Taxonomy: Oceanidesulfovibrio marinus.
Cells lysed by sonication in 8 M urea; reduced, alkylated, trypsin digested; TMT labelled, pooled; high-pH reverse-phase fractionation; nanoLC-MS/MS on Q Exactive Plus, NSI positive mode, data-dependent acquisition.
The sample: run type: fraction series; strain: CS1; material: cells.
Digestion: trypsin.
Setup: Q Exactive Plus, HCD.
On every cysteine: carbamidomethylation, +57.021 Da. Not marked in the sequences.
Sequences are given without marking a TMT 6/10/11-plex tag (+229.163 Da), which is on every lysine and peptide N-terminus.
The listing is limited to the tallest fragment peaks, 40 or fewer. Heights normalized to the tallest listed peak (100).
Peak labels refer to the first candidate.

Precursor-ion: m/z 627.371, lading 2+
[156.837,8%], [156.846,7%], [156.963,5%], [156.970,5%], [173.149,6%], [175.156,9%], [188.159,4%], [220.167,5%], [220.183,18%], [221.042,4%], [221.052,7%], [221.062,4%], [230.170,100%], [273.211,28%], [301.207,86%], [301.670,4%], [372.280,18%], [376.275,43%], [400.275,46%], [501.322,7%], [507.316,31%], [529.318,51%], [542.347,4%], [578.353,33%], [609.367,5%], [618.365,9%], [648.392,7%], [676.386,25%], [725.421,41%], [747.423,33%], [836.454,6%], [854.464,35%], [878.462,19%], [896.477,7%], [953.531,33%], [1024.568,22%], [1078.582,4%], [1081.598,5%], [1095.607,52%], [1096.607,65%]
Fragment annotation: 230.170 [cleaved tag], 273.211 [a1+], 301.207 [b1+], 372.280 [a2+], 376.275 [y1+], 400.275 [b2+], 501.322 [a3+], 507.316 [y2+], 529.318 [b3+], 578.353 [y3+], 618.365 [prec-H2O++], 648.392 [a4+], 676.386 [b4+], 725.421 [y4+], 747.423 [b5+], 836.454 [y5-H2O+], 854.464 [y5+], 878.462 [b6+], 953.531 [y6+]
Call: AVEFAMK, very strong, 99%
PTMs: only the fixed ones | Calculated mass: 1252.7255 Da | Intensity explained: 72% | Cleavages seen: 6 of 6 | Organism: Oceanidesulfovibrio marinus | Measured neutral mass: 1252.727 Da | Residues the ladder does not order: none